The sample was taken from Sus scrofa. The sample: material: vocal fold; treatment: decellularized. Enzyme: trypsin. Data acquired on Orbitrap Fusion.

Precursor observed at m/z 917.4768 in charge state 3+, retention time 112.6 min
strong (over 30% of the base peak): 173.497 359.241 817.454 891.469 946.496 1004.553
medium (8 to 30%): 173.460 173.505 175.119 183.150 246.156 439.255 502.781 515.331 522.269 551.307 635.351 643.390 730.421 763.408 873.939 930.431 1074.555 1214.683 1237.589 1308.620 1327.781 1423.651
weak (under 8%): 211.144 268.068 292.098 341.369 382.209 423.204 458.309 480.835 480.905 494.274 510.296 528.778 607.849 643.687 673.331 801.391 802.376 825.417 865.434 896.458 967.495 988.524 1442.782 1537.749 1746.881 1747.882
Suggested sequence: DAVHVLQQLPLLDAM(diox)QESSQGVLAR
Match confidence: highly likely, 90%
Molecular formula: C117H196N34O40S; Intensity explained: 81%; Bonds covered: 20 of 24; From protein: BPI fold containing family B member 1 (BPIFB1, A0A4X1T1S8); Position in protein: 48-72; Observed mass: 2749.409 Da
Identified fragments: 175.12 y1, 183.15 int(LP-CO), 211.14 int(LP), 246.16 y2, 292.10 int(M(diox)Q), 359.24 y3, 382.21 b7^2, 439.26 int(PLLD), 458.31 y4, 494.27 a5, 502.78 b9^2, 510.30 int(PLLDA), 515.33 y5, 522.27 b5, 528.78 y10-H2O^2, 551.31 b10^2, 607.85 b11^2, 635.35 b6, 643.39 y6, 730.42 y7, 763.41 b7, 817.45 y8, 825.42 y15^2, 865.43 y16-NH3^2, 873.94 y16^2, 891.47 b8, 946.50 y9, 967.50 b17^2, 1004.55 b9, 1074.56 y10, 1214.68 b11, 1237.59 y11, 1308.62 y12, 1327.78 b12, 1423.65 y13, 1746.88 y16, 1747.88 y16 M+1